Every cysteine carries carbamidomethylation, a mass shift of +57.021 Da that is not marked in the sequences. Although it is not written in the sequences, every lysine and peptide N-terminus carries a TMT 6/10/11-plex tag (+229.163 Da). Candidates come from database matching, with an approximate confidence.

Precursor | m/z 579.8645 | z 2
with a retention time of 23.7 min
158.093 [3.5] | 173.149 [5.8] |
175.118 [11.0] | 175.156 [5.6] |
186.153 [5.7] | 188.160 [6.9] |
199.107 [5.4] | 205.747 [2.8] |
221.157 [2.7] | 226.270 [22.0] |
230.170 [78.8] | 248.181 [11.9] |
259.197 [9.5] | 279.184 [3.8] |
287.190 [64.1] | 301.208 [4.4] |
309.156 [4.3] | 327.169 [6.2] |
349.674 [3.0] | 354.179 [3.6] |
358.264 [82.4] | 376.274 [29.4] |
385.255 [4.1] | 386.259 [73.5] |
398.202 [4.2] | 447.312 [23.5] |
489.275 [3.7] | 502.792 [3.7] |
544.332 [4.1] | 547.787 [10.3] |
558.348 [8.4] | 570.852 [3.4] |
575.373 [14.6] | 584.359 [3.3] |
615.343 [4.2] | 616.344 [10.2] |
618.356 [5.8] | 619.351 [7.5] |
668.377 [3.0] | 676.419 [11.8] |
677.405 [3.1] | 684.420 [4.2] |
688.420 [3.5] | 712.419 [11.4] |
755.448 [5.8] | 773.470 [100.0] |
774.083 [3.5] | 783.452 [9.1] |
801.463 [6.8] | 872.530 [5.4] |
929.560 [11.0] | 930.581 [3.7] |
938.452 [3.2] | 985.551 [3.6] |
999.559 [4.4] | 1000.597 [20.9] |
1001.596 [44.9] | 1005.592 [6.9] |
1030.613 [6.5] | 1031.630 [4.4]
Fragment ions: 376.274 (y1 +K) | 447.312 (y2 +A) | 575.373 (y3 +Q) | 676.419 (y4 +T) | 773.470 (y5 +P) | 872.530 (y6 +V) | 287.190 (b1 +G) | 386.259 (b2 +V) | 584.359 (b4 +PT) | 712.419 (b5 +Q) | 783.452 (b6 +A) | 558.348 (y3-NH3) | 259.197 (a1) | 358.264 (a2) | 684.420 (a5) | 199.107 (internal PT) | 398.202 (internal PTQA) | 230.170 (intact tag)
Candidates:
  GVPTQAK - 99%
Modifications: only the fixed ones
Calculated mass: 1157.7174 Da
Share of listed intensity explained: 65%
Bonds covered: 6 of 6
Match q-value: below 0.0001
Species: Homo sapiens
Residues whose order the peaks leave open: none

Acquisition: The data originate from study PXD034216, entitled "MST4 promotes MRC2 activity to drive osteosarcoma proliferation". Sample from Homo sapiens. Conditions of this sample: strain: SaOS-2; material: osteosarcoma cells; tmt mix: MST4 overexpression and empty vector control, three replicates each. Cleavage enzyme: trypsin. Mass spectrometer Orbitrap Fusion, fragmentation HCD.